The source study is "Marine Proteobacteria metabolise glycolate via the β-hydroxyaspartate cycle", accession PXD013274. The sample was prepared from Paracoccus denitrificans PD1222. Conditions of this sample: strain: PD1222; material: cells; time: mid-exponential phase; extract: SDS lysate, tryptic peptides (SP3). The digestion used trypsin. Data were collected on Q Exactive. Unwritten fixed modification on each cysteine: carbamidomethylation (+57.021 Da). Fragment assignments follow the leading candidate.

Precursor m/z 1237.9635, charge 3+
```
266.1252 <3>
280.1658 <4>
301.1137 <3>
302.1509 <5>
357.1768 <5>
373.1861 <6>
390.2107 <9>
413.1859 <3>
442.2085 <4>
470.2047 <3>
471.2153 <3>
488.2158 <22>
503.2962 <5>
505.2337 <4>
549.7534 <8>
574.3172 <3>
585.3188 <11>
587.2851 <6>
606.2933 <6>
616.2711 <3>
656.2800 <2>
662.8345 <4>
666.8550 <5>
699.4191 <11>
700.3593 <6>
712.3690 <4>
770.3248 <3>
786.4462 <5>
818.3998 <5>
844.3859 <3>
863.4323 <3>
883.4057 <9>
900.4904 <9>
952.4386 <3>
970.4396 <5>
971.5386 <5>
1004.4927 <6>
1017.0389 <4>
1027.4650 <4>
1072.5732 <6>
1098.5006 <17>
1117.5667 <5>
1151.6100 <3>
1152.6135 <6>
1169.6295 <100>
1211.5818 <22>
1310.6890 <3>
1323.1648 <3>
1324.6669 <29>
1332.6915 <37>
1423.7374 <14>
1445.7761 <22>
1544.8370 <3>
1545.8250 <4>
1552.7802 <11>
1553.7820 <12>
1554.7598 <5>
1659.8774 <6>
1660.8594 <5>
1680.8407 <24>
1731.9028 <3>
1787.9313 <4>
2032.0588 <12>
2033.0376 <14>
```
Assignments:
* 390.2107 = y4
* 503.2962 = y5 +L
* 699.4191 = y7 +PV
* 786.4462 = y8 +S
* 900.4904 = y9 +N
* 971.5386 = y10 +A
* 1072.5732 = y11 +T
* 1169.6295 = y12 +P
* 585.3188 = y12++
* 1332.6915 = y13 +Y
* 666.8550 = y13++
* 1445.7761 = y14 +L
* 1544.8370 = y15 +V
* 1659.8774 = y16 +D
* 1787.9313 = y18 +GA
* 2032.0588 = y20 +PF
* 266.1252 = b2 +HQ
* 656.2800 = b5 +FNE
* 770.3248 = b6 +N
* 883.4057 = b7 +L
* 442.2085 = b7++
* 970.4396 = b8 +S
* 1027.4650 = b9 +G
* 1098.5006 = b10 +A
* 549.7534 = b10++
* 1211.5818 = b11 +L
* 606.2933 = b11++
* 1324.6669 = b12 +I
* 662.8345 = b12++
* 1423.7374 = b13 +V
* 712.3690 = b13++
* 1552.7802 = b14 +E
* 1680.8407 = b15 +Q
* 373.1861 = y4-NH3
* 1151.6100 = y12-H2O
* 1152.6135 = y12-NH3
* 952.4386 = b8-H2O
* 505.2337 = b9-H2O++
* 302.1509 = internal-PFG
* 357.1768 = internal-ENL
* 488.2158 = internal-PFGAD
* 587.2851 = internal-PFGADV
* 1553.7820 = b14 isotope
Proposed sequence: HQFNENLSGALIVEQPFGADVLYPTANSPVLGGTR
Reliability: very high, 99%
Modifications: none
Formula: C166H255N45O52
Monoisotopic mass: 3710.8693 Da
Mass error: -0.2 ppm
Explained intensity: 84%
Bonds covered: 25 of 34
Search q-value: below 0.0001
Organism: Paracoccus denitrificans
Observed mass: 3710.869 Da
Order not fixed by the main ion series: H1-Q2, F3-E5, P16-F17, G18-A19, P29-V30, G32-R35